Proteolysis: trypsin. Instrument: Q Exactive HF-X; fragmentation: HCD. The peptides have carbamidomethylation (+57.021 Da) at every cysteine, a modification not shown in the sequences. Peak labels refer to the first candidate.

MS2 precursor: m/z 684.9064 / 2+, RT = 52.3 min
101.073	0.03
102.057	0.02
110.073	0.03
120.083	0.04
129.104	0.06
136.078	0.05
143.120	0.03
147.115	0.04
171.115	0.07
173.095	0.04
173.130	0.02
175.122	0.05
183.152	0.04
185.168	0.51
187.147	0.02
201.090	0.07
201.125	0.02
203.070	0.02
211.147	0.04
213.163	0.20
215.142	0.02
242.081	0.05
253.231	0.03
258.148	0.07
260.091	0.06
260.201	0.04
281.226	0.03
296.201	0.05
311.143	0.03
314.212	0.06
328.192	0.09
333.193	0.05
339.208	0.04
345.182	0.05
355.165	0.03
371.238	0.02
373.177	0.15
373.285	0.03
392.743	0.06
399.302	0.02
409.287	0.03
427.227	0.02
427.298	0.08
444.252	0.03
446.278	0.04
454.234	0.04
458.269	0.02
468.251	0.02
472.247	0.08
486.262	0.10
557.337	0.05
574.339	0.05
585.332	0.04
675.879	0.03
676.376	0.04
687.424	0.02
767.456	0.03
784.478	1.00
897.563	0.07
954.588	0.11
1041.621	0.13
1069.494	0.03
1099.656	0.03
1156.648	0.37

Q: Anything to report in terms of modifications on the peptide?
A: No, none to report.

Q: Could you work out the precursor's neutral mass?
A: It is 1367.798 Da, since (m/z − 1.00728) × 2 gives that value.

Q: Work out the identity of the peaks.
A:
* 175.12 = y1 +R
* 333.19 = y3 +SA
* 446.28 = y4 +L
* 574.34 = y5 +Q
* 687.42 = y6 +I
* 784.48 = y7 +P
* 392.74 = y7 2+
* 897.56 = y8 +L
* 954.59 = y9 +G
* 1041.62 = y10 +S
* 1156.65 = y11 +D
* 213.16 = b2 +LV
* 328.19 = b3 +D
* 472.25 = b5 +SG
* 585.33 = b6 +L
* 767.46 = y7-NH3
* 454.23 = b5-H2O
* 185.17 = a2
* 444.25 = a5
* 557.34 = a6
* 143.12 = int(GL-CO)
* 171.12 = int(GL)
* 173.13 = int(LS-CO)
* 183.15 = int(LP-CO)
* 201.13 = int(LS)
* 203.07 = int(DS)
* 211.15 = int(LP)
* 242.08 = int(DSG-H2O)
* 258.15 = int(SGL)
* 260.09 = int(DSG)
* 339.21 = int(PIQ)
* 373.18 = int(DSGL)
* 101.07 = Imm-Q

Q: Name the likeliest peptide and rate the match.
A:
1) LVDSGLPIQLSAR, 99%

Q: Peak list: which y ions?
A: y1, y3, y4, y5, y6, y7, y8, y9, y10 and y11.

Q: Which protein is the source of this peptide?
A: ATP-dependent helicase/deoxyribonuclease subunit B (addB, A0A2X0QQK9, Brochothrix thermosphacta), residues 624 to 636.

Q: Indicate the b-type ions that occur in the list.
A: b2, b3, b5 and b6.